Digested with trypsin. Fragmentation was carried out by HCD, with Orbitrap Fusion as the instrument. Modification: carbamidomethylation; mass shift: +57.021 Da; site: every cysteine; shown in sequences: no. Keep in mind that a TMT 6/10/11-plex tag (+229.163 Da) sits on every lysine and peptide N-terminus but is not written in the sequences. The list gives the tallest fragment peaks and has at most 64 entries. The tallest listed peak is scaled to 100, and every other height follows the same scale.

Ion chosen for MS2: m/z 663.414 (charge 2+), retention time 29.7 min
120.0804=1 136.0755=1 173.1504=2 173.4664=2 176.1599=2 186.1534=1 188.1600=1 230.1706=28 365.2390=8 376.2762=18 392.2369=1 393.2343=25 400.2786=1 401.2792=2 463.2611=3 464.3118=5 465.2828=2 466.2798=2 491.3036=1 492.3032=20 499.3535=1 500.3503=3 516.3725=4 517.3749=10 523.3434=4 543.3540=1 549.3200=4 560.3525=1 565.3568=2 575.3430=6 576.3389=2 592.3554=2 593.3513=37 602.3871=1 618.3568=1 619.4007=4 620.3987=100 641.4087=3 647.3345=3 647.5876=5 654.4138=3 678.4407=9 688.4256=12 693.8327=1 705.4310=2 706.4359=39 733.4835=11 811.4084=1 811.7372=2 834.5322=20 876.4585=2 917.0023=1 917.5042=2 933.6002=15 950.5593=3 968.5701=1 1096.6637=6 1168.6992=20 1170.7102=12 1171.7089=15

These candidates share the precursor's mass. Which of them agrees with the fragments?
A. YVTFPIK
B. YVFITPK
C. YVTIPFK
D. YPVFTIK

YVTIPFK, labeled C. Number of matched b and y ions: 8 for A, 6 for B, 11 for C and 4 for D.

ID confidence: 99%
Peak identities: 120.08 -> imm F, 136.08 -> imm Y, 230.17 -> intact tag, 365.24 -> a1, 376.28 -> y1, 393.23 -> b1, 464.31 -> a2, 492.30 -> b2, 523.34 -> y2, 565.36 -> a3, 575.34 -> b3-18, 593.35 -> b3, 602.39 -> y3-18, 620.40 -> y3, 654.41 -> p-18^2+, 678.44 -> a4, 688.43 -> b4-18, 706.44 -> b4, 733.48 -> y4, 834.53 -> y5, 933.60 -> y6, 950.56 -> b6